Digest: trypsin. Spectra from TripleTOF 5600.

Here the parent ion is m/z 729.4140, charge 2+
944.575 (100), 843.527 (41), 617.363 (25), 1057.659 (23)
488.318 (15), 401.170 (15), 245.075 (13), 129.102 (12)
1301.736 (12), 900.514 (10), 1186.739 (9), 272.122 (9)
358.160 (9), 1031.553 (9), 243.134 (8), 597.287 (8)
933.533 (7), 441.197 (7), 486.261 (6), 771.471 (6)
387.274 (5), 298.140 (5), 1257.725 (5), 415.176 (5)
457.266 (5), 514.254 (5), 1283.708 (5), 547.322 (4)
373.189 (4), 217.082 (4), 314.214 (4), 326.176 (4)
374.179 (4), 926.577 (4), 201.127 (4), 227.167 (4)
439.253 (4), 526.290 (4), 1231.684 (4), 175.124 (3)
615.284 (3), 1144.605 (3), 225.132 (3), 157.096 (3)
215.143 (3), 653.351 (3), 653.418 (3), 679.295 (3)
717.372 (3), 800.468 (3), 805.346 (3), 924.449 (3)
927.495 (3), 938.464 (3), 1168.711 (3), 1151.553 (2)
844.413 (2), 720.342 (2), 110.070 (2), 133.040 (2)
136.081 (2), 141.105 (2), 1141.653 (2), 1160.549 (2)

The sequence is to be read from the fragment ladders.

Precursor m/z 729.4140 at 2+ works out to 1456.813 Da neutral mass.

Reading from the C-terminal end, the y series starts at water plus a proton (19.018):
y 387.274: +368.256 = a gap that this step does not resolve
y 488.318: +101.044 = T
y 617.363: +129.045 = E
y 843.527: +226.164 = maybe L/I + L/I
y 944.575: +101.048 = T
y 1057.659: +113.084 = L/I
y 1301.736: +244.077 = a mass that would fit D + E, or M(+15.99) + P
Spacing between the final y ion and MH+: 156.08 = a mass that would fit R, or G + V

b ions in order from the N-terminus, measured from a proton (1.007):
b 157.096: +156.089 = a mass that would fit R, or G + V
b 272.122: +115.026 = D
b 401.170: +129.048 = E
b 514.254: +113.084 = L/I
b 1283.708: +769.454 = a gap that this step does not resolve
Last b -> MH+ - H2O (whole peptide): 156.10 = R

Between the cleavages of b 1283.708 and y 387.274, by the precursor mass: 212.15 = a mass that would fit L/I + V

Reading, N- to C-terminus: <156.089>DELT<226.164>ET<212.15>R (unresolved stretches are given as masses). L = Leu or Ile.

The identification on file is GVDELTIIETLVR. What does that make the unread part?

The gap of 156.089 is GV, calculated 156.090.
The gap of 226.164 is II, calculated 226.168.
The gap of 212.15 is LV, calculated 212.152.
The peptide's calculated mass is 1456.814 Da.

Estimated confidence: 99%
Fragment annotation:
129.10  a2
157.10  b2
217.08  DE-CO internal
243.13  EL internal
245.08  DE internal
272.12  b3
358.16  DEL internal
387.27  y3
401.17  b4
457.27  ELTI internal
488.32  y4
514.25  b5
597.29  b6-H2O
617.36  y5
843.53  y7
926.58  y8-H2O
944.58  y8
1057.66  y9
1168.71  y10-H2O
1283.71  b12
1301.74  y11